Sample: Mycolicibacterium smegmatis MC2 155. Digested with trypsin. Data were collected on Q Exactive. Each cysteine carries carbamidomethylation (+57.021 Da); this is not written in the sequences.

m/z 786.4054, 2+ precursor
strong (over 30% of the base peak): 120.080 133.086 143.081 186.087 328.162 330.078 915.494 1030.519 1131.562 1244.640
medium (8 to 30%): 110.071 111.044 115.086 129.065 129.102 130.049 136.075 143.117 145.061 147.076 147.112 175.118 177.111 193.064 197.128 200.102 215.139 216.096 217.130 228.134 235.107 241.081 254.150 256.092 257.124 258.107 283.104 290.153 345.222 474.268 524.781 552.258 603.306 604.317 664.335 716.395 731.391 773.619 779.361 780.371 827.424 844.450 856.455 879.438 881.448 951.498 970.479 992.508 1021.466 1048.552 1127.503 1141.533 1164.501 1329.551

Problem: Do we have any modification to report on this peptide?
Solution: Modifications to report: none.

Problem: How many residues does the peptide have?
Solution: 15 amino acid residues.

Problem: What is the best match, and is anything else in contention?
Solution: AAGQITDAQLEELGR
Confidence: confident, 99%
Competing matches: none close

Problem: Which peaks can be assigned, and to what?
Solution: a2 (115.086); b2 (143.081); y1 (175.118); b3 (200.102); int(AGQ) (257.124); b4 (328.162); y3 (345.222); y4 (474.268); y5 (603.306); y6 (716.395); y7-NH3 (827.424); y7 (844.450); y8 (915.494); b10-H2O (951.498); y9 (1030.519); y10 (1131.562); y11 (1244.640)

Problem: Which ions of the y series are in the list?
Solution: y1, y3, y4, y5, y6, y7, y8, y9, y10 and y11.

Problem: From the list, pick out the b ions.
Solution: b2, b3 and b4.

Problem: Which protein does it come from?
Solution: Transcriptional regulator, GntR family (MSMEI_2157, I7FZK7), residues 100 to 114.

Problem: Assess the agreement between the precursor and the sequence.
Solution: By calculation the m/z is 786.4048, which means an error of +0.7 ppm.